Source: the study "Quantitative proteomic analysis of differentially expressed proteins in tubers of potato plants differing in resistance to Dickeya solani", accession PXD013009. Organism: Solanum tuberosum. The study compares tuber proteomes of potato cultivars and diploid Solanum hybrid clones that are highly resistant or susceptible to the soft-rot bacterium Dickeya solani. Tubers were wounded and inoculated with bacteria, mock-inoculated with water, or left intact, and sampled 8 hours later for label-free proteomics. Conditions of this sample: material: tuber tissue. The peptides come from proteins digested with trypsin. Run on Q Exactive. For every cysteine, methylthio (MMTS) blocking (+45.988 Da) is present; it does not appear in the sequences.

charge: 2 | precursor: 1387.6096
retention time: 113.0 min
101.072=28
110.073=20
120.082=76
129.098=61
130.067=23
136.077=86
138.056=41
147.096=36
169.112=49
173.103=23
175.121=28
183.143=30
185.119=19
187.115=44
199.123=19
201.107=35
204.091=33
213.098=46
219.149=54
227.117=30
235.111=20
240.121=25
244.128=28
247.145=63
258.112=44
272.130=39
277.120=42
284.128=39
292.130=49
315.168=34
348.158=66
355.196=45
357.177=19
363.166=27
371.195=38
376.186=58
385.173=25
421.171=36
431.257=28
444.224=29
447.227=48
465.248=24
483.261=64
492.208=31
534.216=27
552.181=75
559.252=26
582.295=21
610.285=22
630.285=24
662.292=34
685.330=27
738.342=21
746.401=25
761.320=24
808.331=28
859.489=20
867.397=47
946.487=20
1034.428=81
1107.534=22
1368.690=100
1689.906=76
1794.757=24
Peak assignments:
* 552.181 = y5
* 808.331 = y7 +KQ
* 1034.428 = y9 +PE
* 1794.757 = y16
* 247.145 = b2 +VF
* 376.186 = b3 +E
* 447.227 = b4 +A
* 610.285 = b5 +Y
* 738.342 = b6 +Q
* 867.397 = b7 +E
* 219.149 = a2
* 582.295 = a5
* 348.158 = FEA internal
* 355.196 = PEK internal
* 363.166 = AYQ internal
* 371.195 = QEL internal
* 385.173 = PDAT internal
* 421.171 = YQE internal
* 444.224 = PAFQ internal
* 492.208 = EAYQ internal
* 559.252 = PAFQD internal
* 630.285 = PAFQDA internal
* 101.072 = imm Q
* 120.082 = imm F
* 136.077 = imm Y
ID: VFEAYQELPAFQDAMPEKQPDATC
How sure: very likely
Modified residues: only the fixed ones
Precursor error: -1.0 ppm
Explained intensity: 44%
Bond coverage: 10 of 23
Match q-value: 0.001
Observed mass: 2773.205 Da
Order not fixed by the main ion series: V1-F2, P9-M15, P16-E17, K18-Q19, P20-C24